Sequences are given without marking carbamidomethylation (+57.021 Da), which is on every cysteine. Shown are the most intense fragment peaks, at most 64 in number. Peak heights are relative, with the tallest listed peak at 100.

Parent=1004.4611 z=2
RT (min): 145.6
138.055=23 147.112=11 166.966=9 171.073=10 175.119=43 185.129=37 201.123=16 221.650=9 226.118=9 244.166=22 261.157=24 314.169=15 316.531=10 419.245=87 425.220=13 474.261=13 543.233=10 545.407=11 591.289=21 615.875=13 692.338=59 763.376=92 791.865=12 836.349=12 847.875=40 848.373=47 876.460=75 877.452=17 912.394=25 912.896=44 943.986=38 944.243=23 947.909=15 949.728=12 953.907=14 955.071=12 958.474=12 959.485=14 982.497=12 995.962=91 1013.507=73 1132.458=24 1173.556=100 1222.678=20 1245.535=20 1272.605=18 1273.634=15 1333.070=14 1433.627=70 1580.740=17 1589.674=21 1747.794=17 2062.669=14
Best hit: LAEN[Deamidated]FCVCHLATGDMLR (prob. 75%)
Labelled peaks:
y1 175.119
b2 185.129
b3 314.169
y3 419.245
y5 591.289
y6 692.338
y7 763.376
y14^2 847.875
y14^2 isotope 848.373
y8 876.460
y15^2 912.394
y15^2 isotope 912.896
y16^2 947.909
y9 1013.507
b9 1132.458
y10 1173.556
b10 1245.535
y11 1272.605
b14 1589.674

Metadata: The sample was prepared from Mus musculus. Conditions of this sample: material: primary hepatocytes; genotype: liver-specific Cluh knockout. Proteins were proteolysed with trypsin. Instrument used: Q Exactive. Fragmentation used: HCD.